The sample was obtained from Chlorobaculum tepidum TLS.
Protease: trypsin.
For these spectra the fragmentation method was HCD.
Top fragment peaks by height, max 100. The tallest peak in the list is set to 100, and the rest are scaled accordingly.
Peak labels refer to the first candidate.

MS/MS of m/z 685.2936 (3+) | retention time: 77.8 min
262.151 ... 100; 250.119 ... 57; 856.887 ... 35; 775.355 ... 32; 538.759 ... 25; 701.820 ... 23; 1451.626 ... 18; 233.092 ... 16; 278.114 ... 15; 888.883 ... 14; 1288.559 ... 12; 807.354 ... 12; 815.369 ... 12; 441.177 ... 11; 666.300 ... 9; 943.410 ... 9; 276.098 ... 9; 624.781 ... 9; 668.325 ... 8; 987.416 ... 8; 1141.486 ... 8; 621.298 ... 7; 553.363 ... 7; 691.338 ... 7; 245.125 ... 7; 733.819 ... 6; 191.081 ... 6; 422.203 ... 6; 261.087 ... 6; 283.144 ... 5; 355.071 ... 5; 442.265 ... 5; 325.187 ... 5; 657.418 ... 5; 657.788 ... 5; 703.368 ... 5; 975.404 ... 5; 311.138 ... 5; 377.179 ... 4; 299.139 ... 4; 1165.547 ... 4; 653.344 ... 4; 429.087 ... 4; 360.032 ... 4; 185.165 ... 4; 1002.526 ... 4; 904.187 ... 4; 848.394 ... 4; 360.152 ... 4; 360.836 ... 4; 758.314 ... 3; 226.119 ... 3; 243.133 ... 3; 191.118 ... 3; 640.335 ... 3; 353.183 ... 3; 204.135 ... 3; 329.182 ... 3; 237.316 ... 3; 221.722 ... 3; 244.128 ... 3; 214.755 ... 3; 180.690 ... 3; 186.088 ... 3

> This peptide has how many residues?
17 residues long.

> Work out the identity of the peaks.
y2 +SR = 262.15, y3 +D = 377.18, y6 +NSL = 691.34, y9++ +NRD = 538.76, y11++ +GD = 624.78, y13++ +AM(ox) = 733.82, y14++ +F = 807.35, y15++ +Y = 888.88, b2 +NY = 278.11, b3 +Y = 441.18, y2-NH3 = 245.13, y3-NH3 = 360.15, y13-CH4SO++ = 701.82, y14-CH4SO++ = 775.36, y15-CH4SO++ = 856.89, b2-NH3 = 261.09, a2 = 250.12, int(YF-CO) = 283.14, int(YF) = 311.14

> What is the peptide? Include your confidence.
NYYFAM(ox)GDNRDNSLDSR - almost certain, 99%

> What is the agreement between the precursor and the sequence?
Taking 685.2938 as the calculated m/z, the error equals -0.3 ppm.